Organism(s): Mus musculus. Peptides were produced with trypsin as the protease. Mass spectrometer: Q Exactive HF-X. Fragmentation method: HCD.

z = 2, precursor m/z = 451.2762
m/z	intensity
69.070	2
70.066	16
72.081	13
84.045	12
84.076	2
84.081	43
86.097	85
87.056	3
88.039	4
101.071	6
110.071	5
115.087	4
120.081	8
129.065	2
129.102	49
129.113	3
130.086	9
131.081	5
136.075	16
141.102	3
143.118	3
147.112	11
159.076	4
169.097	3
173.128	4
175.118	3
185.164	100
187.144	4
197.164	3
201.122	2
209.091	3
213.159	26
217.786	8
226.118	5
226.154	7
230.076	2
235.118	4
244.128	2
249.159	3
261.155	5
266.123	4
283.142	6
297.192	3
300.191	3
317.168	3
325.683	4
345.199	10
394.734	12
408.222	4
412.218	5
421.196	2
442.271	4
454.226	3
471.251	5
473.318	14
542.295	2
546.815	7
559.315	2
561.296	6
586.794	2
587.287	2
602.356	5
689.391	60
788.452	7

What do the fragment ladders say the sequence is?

The precursor at m/z 451.2762 with charge 2+ has a neutral mass of 900.538 Da.

y fragments, read from the C-terminus, starting with one water and one proton (19.018):
y1 147.112: +128.094 = K
y(n) 473.318: +326.206 = a stretch that the mass alone does not identify
y(n) 602.356: +129.038 = E
y(n) 689.391: +87.035 = S
y(n) 788.452: +99.061 = V
Last y ion to whole peptide (MH+): 113.09 = L/I

b-ion ladder, read starting at the N-terminus, from a single proton (1.007):
b2 213.159: +212.152 = perhaps L/I + V (order unknown)
b3 300.191: +87.032 = S

Reading, N- to C-terminus: LVSE(326.206 Da)K (unresolved stretches are given as masses). I and L are not distinguished.

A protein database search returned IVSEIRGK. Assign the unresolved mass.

- IRG: calculated 326.207, observed 326.206
The whole peptide comes to 900.539 Da, against 900.538 measured.

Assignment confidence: 98%
Fragment matches: 147.112 is y1+; 473.318 is y4+; 602.356 is y5+; 689.391 is y6+; 345.199 is y6++; 788.452 is y7+; 394.734 is y7++; 213.159 is b2+; 300.191 is b3+; 129.102 is y1-H2O+; 130.086 is y1-NH3+; 185.164 is a2+; 442.271 is precursor-H2O++; 72.081 is Imm-V; 84.045 is Imm-E-H2O; 84.081 is Imm-K-NH3; 86.097 is Imm-L/I; 129.113 is Imm-R